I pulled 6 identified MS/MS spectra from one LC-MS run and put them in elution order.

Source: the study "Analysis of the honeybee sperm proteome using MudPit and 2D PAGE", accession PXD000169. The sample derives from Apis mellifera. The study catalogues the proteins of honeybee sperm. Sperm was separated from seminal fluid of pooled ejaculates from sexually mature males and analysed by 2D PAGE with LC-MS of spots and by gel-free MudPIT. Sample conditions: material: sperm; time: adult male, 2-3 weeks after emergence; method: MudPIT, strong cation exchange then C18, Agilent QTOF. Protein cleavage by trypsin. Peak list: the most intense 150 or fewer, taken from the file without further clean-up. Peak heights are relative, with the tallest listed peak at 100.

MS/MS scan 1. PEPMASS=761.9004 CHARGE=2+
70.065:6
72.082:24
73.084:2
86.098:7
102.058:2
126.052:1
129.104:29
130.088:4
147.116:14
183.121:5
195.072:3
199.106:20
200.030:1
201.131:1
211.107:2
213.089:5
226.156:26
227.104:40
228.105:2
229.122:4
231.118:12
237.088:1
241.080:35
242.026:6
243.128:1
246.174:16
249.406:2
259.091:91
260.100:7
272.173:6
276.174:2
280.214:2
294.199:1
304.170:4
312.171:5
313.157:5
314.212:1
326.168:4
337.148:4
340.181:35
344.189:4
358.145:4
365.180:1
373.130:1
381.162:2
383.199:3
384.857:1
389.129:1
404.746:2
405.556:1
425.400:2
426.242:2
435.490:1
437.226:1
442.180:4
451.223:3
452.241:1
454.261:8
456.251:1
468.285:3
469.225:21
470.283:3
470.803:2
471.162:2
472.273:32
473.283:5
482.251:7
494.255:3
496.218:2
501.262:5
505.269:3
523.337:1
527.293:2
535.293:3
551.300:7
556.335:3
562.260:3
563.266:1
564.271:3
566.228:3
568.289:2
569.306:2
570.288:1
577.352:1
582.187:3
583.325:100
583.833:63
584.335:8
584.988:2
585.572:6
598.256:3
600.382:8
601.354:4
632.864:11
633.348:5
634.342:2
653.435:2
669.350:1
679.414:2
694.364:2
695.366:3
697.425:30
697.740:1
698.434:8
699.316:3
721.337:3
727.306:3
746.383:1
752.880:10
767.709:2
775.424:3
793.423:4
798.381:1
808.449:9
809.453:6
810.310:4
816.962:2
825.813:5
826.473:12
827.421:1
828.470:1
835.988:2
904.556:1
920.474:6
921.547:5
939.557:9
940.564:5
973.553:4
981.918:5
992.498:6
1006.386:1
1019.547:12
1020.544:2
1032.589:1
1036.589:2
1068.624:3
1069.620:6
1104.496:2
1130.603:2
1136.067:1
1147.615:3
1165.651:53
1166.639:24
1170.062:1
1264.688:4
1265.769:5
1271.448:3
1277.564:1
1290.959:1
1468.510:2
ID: EEVPEIEPKPEVK [99%]
Molecular formula: C68H111N15O24
Ion assignments:
imm. P 70.065
imm. V 72.082
imm. V iso1 73.084
imm. L/I 86.098
a1 102.058
y1-H2O 129.104
y1-NH3 130.088
y1 147.116
int. PE-CO 199.106
int. EV-H2O 211.107
int. PK 226.156
int. PE 227.104
int. PE iso1 228.105
int. EV 229.122
b2-H2O 241.080
y2 246.174
b2 259.091
int. EVP 326.168
y7-H2O++ 404.746
y4-H2O 454.261
int. IEPK 468.285
int. PEIE 469.225
y8++ 470.283
y4 472.273
y4 iso1 473.283
b5-H2O 566.228
y10++ 583.325
y10++ iso1 583.833
y10++ iso2 584.335
y5 600.382
y11++ 632.864
y6-H2O 679.414
y6 697.425
y6 iso1 698.434
prec-H2O++ 752.880
y7-H2O 808.449
y7-H2O iso1 809.453
y7 826.473
y8-H2O 921.547
y8 939.557
y8 iso1 940.564
y9 1068.624
b10-H2O 1130.603
y10-H2O 1147.615
y10 1165.651
y10 iso1 1166.639
y11 1264.688

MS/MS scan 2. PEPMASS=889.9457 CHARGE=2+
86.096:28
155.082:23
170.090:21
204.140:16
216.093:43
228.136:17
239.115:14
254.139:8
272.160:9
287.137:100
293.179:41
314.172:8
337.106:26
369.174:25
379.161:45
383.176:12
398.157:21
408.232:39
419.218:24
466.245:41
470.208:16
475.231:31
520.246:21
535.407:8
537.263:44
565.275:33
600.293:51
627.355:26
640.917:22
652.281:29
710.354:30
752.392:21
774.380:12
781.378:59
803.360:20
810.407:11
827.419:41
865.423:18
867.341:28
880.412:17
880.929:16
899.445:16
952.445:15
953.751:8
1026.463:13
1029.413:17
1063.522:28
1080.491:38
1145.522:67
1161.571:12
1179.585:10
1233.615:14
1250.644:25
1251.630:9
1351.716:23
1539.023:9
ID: EAINTAVQSGGTIEFGGK [99%]
Molecular formula: C76H123N21O28
Ion assignments:
imm. L/I 86.096
y2 204.140
int. GGT 216.093
int. TAV 272.160
int. NTA 287.137
b3 314.172
y4 408.232
y5-NH3 520.246
y5 537.263
b6 600.293
y16-NH3++ 781.378
b8-NH3 810.407
b8 827.419
y9 865.423
prec-H2O++ 880.929
y10 952.445
y11-NH3 1063.522
y11 1080.491
y12-H2O 1161.571
y12 1179.585
y13-NH3 1233.615
y13 1250.644
y13 iso1 1251.630
y14 1351.716

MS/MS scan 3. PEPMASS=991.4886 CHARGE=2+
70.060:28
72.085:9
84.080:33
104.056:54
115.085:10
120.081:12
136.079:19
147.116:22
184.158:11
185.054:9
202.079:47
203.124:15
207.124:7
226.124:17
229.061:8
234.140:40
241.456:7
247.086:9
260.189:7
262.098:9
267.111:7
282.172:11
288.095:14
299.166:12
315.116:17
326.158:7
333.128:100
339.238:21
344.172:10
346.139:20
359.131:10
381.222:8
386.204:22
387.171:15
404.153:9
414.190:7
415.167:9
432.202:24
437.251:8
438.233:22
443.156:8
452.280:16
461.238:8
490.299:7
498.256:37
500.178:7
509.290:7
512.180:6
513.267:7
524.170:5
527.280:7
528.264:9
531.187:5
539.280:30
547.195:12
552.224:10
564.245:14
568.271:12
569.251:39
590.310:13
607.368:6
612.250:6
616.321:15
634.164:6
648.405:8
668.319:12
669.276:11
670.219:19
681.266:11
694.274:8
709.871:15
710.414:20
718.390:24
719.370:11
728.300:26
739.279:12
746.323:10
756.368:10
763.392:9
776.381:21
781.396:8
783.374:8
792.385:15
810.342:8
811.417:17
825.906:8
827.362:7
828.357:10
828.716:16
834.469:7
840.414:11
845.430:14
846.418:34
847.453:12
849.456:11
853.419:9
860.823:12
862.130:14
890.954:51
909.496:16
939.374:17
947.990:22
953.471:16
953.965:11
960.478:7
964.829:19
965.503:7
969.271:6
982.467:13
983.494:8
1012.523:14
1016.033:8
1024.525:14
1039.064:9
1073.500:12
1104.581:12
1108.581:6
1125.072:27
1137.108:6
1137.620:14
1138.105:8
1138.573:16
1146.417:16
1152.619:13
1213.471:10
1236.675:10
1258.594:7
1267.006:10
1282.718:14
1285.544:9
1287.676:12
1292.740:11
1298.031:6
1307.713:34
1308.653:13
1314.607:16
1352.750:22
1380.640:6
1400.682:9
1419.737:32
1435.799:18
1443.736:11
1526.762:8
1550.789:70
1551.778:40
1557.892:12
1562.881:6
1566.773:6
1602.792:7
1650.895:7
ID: SNMVDQAVLDKLETGFSK [90%]
Molecular formula: C85H140N22O30S
Ion assignments:
imm. K-NH3 84.080
imm. F 120.081
y1 147.116
b2-NH3 185.054
b2 202.079
y2 234.140
int. QAV 299.166
b3-H2O 315.116
b3 333.128
int. MVD 346.139
y3 381.222
b4-H2O 414.190
b4-NH3 415.167
b4 432.202
y4 438.233
y5 539.280
b5 547.195
y6 668.319
y13-NH3++ 709.871
y13++ 718.390
b7-H2O 728.300
b7 746.323
y7-H2O 763.392
y7 781.396
b15-H2O++ 792.385
b8-H2O 827.362
b8-NH3 828.357
y16++ 890.954
y8 909.496
y17++ 947.990
prec-H2O++ 982.467
y9 1024.525
b10 1073.500
y10 1137.620
y11 1236.675
y12 1307.713
y13 1435.799
b13 1443.736
b14-H2O 1526.762
y14 1550.789
y14 iso1 1551.778

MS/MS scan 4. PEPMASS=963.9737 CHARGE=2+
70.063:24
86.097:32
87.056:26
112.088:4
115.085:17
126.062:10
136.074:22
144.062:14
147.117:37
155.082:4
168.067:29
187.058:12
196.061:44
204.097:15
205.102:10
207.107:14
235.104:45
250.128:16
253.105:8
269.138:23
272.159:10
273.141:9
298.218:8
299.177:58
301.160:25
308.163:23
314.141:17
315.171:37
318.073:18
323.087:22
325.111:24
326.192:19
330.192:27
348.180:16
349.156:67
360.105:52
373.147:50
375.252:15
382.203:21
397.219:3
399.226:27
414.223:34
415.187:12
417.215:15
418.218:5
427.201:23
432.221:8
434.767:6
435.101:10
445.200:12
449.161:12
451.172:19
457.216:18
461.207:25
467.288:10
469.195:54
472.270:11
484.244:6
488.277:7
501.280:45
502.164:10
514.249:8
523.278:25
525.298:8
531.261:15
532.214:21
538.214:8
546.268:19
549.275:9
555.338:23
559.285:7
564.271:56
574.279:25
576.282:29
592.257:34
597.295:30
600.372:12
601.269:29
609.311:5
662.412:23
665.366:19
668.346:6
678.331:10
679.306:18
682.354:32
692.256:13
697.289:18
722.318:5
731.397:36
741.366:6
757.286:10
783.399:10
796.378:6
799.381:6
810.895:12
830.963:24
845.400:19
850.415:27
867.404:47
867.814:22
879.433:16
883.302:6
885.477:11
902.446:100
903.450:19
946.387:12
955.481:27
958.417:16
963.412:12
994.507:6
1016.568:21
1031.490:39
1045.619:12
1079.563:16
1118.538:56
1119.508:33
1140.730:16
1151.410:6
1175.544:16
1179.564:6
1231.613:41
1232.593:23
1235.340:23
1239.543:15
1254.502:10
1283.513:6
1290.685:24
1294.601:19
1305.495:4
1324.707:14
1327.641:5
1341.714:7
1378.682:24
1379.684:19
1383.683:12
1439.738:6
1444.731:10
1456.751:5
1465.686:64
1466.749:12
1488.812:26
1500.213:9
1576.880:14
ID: YANLSFLSEGNMVSPAAR [99%]
Molecular formula: C84H131N23O27S
Ion assignments:
imm. P 70.063
imm. L/I 86.097
imm. N 87.056
imm. R-NH3 112.088
imm. Y 136.074
a2 207.107
b2 235.104
int. ANL 299.177
int. NLS 315.171
b3 349.156
y4-NH3 397.219
b4-NH3 445.200
y5-NH3 484.244
y5 501.280
b5-H2O 531.261
b5 549.275
y6 600.372
b6-H2O 678.331
b6-NH3 679.306
y7 731.397
y8 845.400
b8-NH3 879.433
y9 902.446
y9 iso1 903.450
prec-NH3++ 955.481
y10 1031.490
y11 1118.538
b11-NH3 1179.564
y12 1231.613
b12 1327.641
y13 1378.682
y13 iso1 1379.684
y14 1465.686

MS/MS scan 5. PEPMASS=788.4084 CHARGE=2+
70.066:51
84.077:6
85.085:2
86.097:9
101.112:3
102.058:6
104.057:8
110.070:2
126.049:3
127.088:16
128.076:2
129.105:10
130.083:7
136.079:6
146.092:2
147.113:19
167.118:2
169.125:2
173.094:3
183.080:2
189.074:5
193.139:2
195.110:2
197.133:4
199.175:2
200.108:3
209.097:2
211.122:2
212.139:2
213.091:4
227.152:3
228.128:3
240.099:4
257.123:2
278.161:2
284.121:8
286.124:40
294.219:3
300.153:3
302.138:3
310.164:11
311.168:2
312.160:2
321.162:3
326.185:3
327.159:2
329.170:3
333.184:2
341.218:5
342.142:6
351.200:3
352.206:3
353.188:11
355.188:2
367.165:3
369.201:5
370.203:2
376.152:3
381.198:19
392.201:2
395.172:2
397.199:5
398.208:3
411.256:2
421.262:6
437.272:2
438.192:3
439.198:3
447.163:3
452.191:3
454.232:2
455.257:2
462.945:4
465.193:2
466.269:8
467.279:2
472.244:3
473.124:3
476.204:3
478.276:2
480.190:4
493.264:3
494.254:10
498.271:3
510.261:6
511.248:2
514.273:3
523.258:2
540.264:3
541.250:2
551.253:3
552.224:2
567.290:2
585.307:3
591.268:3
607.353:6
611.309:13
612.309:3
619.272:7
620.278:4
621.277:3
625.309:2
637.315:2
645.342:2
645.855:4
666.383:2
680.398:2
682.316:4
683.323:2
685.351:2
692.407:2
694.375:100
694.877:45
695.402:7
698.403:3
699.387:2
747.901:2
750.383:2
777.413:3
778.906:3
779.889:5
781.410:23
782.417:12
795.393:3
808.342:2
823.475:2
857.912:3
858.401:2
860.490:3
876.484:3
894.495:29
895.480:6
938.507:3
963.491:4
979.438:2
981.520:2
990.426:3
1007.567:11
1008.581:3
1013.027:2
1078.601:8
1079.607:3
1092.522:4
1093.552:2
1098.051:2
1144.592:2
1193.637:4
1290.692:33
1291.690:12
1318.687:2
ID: MGPPDAILGLTEAYK [99%]
Molecular formula: C71H114N16O22S
Ion assignments:
imm. P 70.066
imm. L/I 86.097
a1 104.057
y1-H2O 129.105
y1-NH3 130.083
imm. Y 136.079
y1 147.113
int. PP-CO 167.118
b2 189.074
int. PP 195.110
int. PD 213.091
int. PDA 284.121
b3 286.124
int. DAI 300.153
int. TEA 302.138
y2 310.164
y2 iso1 311.168
int. GPPD 367.165
int. TEAY 465.193
b5-H2O 480.190
int. PPDAI 494.254
y4 510.261
int. PPDAIL 607.353
y5 611.309
y5 iso1 612.309
y12-NH3++ 637.315
y12++ 645.855
b7 682.316
b7 iso1 683.323
y13-H2O++ 685.351
y13++ 694.375
y13++ iso1 694.877
b8-H2O 777.413
prec-NH3++ 779.889
y7 781.410
y7 iso1 782.417
b8 795.393
y8-H2O 876.484
y8 894.495
y9 1007.567
y9 iso1 1008.581
y10 1078.601
y10 iso1 1079.607
y11 1193.637
y12 1290.692
y12 iso1 1291.690

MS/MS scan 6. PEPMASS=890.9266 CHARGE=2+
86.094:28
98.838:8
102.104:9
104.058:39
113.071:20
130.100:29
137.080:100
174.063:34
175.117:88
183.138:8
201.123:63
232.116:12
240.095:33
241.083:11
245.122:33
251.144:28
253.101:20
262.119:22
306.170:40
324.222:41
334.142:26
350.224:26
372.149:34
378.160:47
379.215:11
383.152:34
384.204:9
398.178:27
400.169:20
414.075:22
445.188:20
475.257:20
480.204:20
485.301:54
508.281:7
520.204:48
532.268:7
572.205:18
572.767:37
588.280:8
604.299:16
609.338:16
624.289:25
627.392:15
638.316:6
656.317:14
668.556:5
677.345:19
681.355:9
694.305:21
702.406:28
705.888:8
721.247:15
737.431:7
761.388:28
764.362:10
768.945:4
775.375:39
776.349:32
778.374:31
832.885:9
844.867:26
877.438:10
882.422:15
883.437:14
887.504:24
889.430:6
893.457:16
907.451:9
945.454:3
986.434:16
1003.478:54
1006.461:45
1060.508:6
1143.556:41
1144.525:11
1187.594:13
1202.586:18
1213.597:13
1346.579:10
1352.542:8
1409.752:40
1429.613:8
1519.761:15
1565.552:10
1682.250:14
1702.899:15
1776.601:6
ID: VYDFLHNNPFVEMR [99%]
Molecular formula: C82H117N21O22S
Ion assignments:
imm. L/I 86.094
y1 175.117
b2-H2O 245.122
y2 306.170
b3 378.160
b10++ 624.289
b5 638.316
y5 681.355
y6-NH3 761.388
b6 775.375
y6 778.374
y13-NH3++ 832.885
prec-NH3++ 882.422
b8-NH3 986.434
b8 1003.478
y8 1006.461
y9 1143.556